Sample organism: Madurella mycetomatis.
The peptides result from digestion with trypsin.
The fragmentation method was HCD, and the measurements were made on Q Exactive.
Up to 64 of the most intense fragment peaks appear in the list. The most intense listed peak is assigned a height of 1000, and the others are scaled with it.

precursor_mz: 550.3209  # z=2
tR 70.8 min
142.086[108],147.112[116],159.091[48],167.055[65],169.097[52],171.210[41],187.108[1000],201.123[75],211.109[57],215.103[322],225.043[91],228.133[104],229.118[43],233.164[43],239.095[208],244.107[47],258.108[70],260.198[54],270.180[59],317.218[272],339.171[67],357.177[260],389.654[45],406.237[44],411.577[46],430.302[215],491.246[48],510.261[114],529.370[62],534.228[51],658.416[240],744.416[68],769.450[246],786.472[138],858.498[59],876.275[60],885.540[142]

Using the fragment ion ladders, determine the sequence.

Converting the precursor at m/z 550.3209 (2+) to neutral mass gives 1098.627 Da.

The y ions, taken from the C-terminus, build up from water plus a proton (19.018):
y1 147.112: +128.094 = K
y2 260.198: +113.086 = L/I
y3 317.218: +57.020 = G
y4 430.302: +113.084 = L/I
y5 529.370: +99.068 = V
y6 658.416: +129.046 = E
y7 786.472: +128.056 = Q
y8 885.540: +99.068 = V
From the end of the y ladder to the whole peptide (MH+): 214.09 = a mass that would fit D + V

These singly charged ions give only part of the sequence: <214.09>VQEVLGLK. Leu and Ile weigh the same, so both are written L.

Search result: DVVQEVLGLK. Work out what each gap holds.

214.09 Da is DV, whose residues add up to 214.095.
Whole peptide: calculated 1098.628 Da, measured 1098.627.

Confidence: 99%
Identified fragments: 147.112 y1 | 260.198 y2 | 317.218 y3 | 430.302 y4 | 529.370 y5 | 658.416 y6 | 786.472 y7 | 885.540 y8 | 215.103 b2 | 769.450 y7-NH3 | 187.108 a2 | 201.123 int(EV-CO) | 211.109 int(EV-H2O) | 228.133 int(VQ) | 229.118 int(EV) | 258.108 int(QE) | 270.180 int(VLG) | 357.177 int(VQE)